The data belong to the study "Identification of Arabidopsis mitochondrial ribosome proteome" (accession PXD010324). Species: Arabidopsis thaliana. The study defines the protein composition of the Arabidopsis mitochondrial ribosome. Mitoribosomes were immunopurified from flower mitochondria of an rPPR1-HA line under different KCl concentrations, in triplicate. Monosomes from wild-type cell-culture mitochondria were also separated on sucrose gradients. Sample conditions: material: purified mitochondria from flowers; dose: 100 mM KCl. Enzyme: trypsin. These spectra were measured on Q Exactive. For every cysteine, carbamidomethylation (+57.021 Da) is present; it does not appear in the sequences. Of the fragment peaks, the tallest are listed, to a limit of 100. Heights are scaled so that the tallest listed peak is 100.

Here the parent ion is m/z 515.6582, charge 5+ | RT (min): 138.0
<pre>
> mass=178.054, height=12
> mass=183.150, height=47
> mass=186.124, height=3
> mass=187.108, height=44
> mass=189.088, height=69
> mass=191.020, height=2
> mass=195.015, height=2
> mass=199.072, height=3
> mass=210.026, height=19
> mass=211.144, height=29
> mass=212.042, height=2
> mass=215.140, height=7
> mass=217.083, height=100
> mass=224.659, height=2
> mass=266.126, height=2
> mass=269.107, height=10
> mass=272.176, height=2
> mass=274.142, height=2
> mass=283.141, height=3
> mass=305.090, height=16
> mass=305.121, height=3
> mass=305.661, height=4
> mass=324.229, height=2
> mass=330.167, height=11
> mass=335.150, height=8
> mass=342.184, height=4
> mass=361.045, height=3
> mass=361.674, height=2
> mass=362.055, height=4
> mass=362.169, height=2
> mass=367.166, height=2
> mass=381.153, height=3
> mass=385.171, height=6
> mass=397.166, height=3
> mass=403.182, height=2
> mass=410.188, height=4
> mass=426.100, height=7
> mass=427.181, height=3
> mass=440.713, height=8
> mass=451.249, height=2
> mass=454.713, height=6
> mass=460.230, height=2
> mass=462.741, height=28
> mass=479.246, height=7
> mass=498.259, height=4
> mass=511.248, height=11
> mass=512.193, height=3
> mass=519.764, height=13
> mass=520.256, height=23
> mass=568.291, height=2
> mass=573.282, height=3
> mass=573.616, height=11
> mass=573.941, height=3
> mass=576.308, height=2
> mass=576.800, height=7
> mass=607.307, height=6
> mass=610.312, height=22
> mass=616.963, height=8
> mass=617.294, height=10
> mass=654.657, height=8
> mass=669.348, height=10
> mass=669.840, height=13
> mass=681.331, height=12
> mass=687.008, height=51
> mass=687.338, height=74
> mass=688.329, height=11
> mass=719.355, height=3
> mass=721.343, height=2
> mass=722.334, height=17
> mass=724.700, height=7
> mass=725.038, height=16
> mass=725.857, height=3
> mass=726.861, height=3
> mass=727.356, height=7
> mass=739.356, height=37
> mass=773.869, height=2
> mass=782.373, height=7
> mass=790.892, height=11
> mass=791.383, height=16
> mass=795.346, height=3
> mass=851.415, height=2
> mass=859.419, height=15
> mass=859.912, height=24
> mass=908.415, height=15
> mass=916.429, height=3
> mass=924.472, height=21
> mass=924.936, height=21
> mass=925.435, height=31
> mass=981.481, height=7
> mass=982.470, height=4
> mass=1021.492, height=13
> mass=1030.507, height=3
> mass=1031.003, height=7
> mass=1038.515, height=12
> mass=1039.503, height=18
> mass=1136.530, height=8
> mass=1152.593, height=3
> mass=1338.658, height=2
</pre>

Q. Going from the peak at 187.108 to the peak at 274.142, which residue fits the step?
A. Subtraction gives 87.034, which matches the residue mass of serine (S) (87.032).

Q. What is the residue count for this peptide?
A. Its length is 21 residues.

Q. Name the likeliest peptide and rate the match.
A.
1. SVSELPIMHQDWLNGKEFKCR 0.99

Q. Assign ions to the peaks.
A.
  187.108 b2
  274.142 b3
  305.661 y4++
  324.229 LPI internal
  330.167 SEL internal
  335.150 y2
  342.184 PIM internal
  361.674 y5-NH3++
  381.153 HQD internal
  385.171 b4-H2O
  397.166 MHQ internal
  403.182 b4
  462.741 y7++
  479.246 PIMH internal
  498.259 b5-H2O
  511.248 y8-NH3++
  512.193 MHQD internal
  519.764 y8++
  573.282 y13+++
  576.308 y9++
  607.307 PIMHQ internal
  610.312 y4
  616.963 y14+++
  617.294 y14+++ M+1
  654.657 y15+++
  669.348 y10++
  687.008 y16+++
  687.338 y16+++ M+1
  721.343 y5-H2O
  722.334 y5-NH3
  724.700 y17+++
  725.038 y17+++ M+1
  726.861 y11++
  739.356 y5
  782.373 y12-NH3++
  790.892 y12++
  859.419 y13++
  916.429 y14-NH3++
  924.472 y7
  924.936 y14++
  925.435 y14++ M+1
  981.481 y15++
  1021.492 y8-NH3
  1038.515 y8

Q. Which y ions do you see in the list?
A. y2, y4, y5, y7, y8, y9, y10, y11, y12, y13, y14, y15, y16 and y17.

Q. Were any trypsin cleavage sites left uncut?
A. Cleavage was missed after K16 and K19, for a total of 2.

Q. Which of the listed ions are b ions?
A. b2, b3 and b4.